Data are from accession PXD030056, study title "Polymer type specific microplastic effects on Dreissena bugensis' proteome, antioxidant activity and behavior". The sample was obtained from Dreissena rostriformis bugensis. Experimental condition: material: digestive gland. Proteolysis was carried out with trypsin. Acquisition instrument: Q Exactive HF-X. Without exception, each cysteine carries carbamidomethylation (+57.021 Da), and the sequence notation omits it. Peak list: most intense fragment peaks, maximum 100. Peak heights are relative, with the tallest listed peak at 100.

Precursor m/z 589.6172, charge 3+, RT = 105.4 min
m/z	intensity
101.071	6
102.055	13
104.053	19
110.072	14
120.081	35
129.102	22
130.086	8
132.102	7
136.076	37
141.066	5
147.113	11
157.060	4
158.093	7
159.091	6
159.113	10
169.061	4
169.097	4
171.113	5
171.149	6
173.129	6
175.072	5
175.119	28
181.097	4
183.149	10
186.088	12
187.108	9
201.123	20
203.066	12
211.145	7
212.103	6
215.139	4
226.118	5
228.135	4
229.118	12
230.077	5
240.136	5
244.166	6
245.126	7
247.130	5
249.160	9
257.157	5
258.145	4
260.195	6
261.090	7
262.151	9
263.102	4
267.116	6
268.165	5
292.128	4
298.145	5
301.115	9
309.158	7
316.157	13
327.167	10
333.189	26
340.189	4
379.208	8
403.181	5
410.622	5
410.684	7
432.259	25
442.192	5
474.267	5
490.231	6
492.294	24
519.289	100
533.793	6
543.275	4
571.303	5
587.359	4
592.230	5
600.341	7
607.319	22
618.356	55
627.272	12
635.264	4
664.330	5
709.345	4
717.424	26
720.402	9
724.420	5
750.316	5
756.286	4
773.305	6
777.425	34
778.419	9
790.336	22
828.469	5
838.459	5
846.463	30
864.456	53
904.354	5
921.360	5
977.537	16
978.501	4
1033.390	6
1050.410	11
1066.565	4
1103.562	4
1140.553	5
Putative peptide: ANDPTQYMEVVSVASR
Match probability: 99%
Formula: C74H119N21O27S
Monoisotopic mass: 1765.8305 Da
Explained intensity: 55%
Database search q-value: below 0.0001
From protein: Clathrin heavy chain (DPMN_010657, A0A9D4N2J7)
Neutral mass: 1765.830 Da
Peak identities: immonium Q = 101.071, immonium E = 102.055, immonium M = 104.053, immonium Y = 136.076, a2 = 158.093, int VS-CO = 159.113, b2-NH3 = 169.061, int VS-H2O = 169.097, int VA = 171.113, y1 = 175.119, b2 = 186.088, int VS = 187.108, int EV-CO = 201.123, int EV = 229.118, int ND = 230.077, int SVA-H2O = 240.136, y2-NH3 = 245.126, int SVA = 258.145, int ME = 261.090, y2 = 262.151, int QY = 292.128, b3 = 301.115, int PTQ-H2O = 309.158, y3-NH3 = 316.157, int PTQ = 327.167, y3 = 333.189, y4 = 432.259, int DPTQ = 442.192, int PTQY = 490.231, y5 = 519.289, y6-H2O = 600.341, y6 = 618.356, b6 = 627.272, y7 = 717.424, int PTQYME = 750.316, b7-NH3 = 773.305, b7 = 790.336, y8-H2O = 828.469, y8 = 846.463, b8-NH3 = 904.354, b9-NH3 = 1033.390, b9 = 1050.410